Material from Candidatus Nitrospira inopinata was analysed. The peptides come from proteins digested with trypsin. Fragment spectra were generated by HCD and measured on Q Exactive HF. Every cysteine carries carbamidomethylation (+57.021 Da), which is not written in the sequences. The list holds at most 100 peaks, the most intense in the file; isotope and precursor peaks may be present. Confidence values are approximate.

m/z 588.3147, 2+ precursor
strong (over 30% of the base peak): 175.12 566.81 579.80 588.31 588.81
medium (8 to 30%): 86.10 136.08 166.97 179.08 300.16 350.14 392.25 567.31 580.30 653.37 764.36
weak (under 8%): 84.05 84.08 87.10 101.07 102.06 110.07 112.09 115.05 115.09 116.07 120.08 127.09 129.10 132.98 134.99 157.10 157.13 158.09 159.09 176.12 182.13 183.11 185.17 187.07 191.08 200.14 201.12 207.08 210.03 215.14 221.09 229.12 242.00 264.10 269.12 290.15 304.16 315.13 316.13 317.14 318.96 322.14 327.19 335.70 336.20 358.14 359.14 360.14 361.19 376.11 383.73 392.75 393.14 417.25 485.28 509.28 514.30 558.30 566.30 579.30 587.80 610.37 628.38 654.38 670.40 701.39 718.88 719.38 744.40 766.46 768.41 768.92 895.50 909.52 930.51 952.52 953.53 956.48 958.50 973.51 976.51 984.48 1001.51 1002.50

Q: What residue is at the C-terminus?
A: Residue: arginine (R).

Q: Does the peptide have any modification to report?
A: Yes. The peptide carries the following: carbamylation on the N-terminus.

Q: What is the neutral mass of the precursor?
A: With 1.00728 as the proton mass, (m/z − 1.00728) × 2 = 1174.615 Da.

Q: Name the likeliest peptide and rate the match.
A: [Carbamyl]-YGELPRLER, probability 0.90

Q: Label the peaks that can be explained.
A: 84.05 -> immonium E-H2O; 86.10 -> immonium L/I; 87.10 -> immonium L/I iso1; 102.06 -> immonium E; 112.09 -> immonium R-NH3; 136.08 -> immonium Y; 158.09 -> y1-NH3; 175.12 -> y1; 176.12 -> y1 iso1; 179.08 -> a1; 187.07 -> internal GE; 207.08 -> b1; 264.10 -> b2; 300.16 -> internal GEL; 304.16 -> y2; 327.19 -> y5-NH3^2; 335.70 -> y5^2; 336.20 -> y5^2 iso1; 383.73 -> y6-NH3^2; 392.25 -> y6^2; 392.75 -> y6^2 iso1; 393.14 -> b3; 417.25 -> y3; 485.28 -> y8^2; 579.80 -> parent-NH3^2; 580.30 -> parent-NH3^2 iso1; 588.31 -> parent^2; 588.81 -> parent^2 iso1; 653.37 -> y5-NH3; 654.38 -> y5-NH3 iso1; 670.40 -> y5; 766.46 -> y6-NH3; 895.50 -> y7-NH3; 952.52 -> y8-NH3; 953.53 -> y8-NH3 iso1; 973.51 -> a8; 984.48 -> b8-NH3; 1001.51 -> b8

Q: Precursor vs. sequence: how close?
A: We calculate m/z 588.3120, so the error is +4.6 ppm.

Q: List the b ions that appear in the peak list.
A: b1, b2, b3 and b8.

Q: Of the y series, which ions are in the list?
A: y1, y2, y3, y5, y6 and y8.